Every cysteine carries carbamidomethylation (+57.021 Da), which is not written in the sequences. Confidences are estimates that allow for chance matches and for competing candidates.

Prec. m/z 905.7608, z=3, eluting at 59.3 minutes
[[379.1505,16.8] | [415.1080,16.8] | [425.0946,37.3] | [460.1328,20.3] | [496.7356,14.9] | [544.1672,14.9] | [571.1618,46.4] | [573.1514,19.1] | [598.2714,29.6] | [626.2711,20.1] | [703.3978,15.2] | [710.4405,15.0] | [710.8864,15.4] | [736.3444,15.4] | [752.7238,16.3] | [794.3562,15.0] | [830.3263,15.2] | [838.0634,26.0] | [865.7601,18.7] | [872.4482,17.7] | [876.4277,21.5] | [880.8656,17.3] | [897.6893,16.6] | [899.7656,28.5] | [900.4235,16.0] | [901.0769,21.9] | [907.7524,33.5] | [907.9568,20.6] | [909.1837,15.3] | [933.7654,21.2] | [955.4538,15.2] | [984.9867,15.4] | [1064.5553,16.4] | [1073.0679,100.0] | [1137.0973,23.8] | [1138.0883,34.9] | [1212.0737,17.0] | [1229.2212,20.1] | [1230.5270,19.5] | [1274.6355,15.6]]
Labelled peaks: -
Possible peptides: unassigned

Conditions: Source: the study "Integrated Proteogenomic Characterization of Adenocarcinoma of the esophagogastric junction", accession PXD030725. The analysed material came from Homo sapiens. Conditions of this sample: material: esophagogastric junction tissue. The protease used was trypsin. Mass spectrometer used: autoflex.